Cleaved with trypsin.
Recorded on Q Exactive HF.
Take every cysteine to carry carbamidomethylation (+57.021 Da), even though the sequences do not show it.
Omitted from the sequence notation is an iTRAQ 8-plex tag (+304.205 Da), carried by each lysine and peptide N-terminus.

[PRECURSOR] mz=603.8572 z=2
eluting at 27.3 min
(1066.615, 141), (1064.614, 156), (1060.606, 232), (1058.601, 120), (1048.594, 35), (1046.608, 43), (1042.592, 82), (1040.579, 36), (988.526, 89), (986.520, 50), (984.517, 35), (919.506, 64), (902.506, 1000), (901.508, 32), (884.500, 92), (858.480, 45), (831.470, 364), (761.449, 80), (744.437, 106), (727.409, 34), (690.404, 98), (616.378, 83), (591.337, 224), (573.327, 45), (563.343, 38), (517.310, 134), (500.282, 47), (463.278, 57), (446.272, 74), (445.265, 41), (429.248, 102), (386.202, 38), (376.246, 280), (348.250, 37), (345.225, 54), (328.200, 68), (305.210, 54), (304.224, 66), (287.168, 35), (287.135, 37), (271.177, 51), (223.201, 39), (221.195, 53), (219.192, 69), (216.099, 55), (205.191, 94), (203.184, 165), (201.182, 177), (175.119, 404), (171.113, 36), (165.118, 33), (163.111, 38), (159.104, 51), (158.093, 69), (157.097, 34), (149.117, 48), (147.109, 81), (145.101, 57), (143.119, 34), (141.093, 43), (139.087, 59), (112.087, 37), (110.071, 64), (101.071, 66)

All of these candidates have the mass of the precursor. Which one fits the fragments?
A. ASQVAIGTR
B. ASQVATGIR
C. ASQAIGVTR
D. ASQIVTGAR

Answer: B
The b and y ion matches total 11 for A, 13 for B, 7 for C and 7 for D.

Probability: 0.99
Fragment annotation: 101.071 immonium Q, 112.087 immonium R-NH3, 143.119 int. VA-CO, 158.093 y1-NH3, 171.113 int. VA, 175.119 y1, 216.099 int. SQ, 271.177 y2-NH3, 305.210 whole tag, 328.200 y3-NH3, 345.225 y3, 348.250 a1, 376.246 b1, 386.202 int. SQVA, 429.248 y4-NH3, 445.265 b2-H2O, 446.272 y4, 463.278 b2, 500.282 y5-NH3, 517.310 y5, 563.343 a3, 573.327 b3-H2O, 591.337 b3, 616.378 y6, 690.404 b4, 727.409 y7-NH3, 744.437 y7, 761.449 b5, 831.470 y8, 901.508 b7-H2O, 919.506 b7